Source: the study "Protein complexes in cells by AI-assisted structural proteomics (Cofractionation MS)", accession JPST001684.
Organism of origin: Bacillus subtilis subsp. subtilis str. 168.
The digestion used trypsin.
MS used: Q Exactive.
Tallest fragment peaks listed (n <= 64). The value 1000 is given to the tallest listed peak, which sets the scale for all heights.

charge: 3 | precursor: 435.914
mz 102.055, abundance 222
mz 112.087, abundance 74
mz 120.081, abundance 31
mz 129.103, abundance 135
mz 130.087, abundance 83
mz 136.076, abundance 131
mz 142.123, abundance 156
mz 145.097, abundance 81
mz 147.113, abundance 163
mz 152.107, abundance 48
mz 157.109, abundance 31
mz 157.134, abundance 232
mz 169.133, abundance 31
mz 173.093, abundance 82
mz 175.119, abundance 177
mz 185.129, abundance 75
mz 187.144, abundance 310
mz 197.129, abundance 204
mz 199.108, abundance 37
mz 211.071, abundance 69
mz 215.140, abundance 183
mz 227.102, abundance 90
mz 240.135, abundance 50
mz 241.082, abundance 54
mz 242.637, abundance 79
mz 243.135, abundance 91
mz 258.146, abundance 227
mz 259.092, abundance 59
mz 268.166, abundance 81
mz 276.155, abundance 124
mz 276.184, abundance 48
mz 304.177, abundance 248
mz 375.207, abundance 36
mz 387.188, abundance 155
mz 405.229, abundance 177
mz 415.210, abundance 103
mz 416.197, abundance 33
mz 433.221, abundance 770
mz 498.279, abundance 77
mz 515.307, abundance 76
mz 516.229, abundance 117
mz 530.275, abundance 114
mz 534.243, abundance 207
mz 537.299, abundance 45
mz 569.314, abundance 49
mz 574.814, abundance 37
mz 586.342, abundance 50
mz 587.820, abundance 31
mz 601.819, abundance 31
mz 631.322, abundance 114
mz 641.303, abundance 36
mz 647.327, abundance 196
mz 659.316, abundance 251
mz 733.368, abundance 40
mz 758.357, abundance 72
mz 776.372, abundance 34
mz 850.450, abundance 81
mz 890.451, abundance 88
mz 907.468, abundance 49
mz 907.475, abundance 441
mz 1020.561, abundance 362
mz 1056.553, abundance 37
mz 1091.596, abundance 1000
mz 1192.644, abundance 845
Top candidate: ITAIGTYAPSRR
ID confidence: 0.99
Other possibilities: none close
Modified residues: none | Calculated monoisotopic mass: 1304.7201 Da | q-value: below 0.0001 | Measured neutral mass: 1304.720 Da | Residues the ladder does not order: P9-R11
What each peak is: y1 at 175.119; y4 at 515.307; y5 at 586.342; y6++ at 375.207; y7 at 850.450; y8 at 907.475; y9 at 1020.561; y10 at 1091.596; y11 at 1192.644; b2 at 215.140; y1-H2O at 157.109; y4-NH3 at 498.279; y5-NH3 at 569.314; y8-NH3 at 890.451; y10-H2O++ at 537.299; y11-H2O++ at 587.820; b2-H2O at 197.129; b3-H2O at 268.166; a2 at 187.144; internal TA-CO at 145.097; internal AI-CO at 157.134; internal TA at 173.093; internal AI at 185.129; immonium R-NH3 at 112.087; immonium Y at 136.076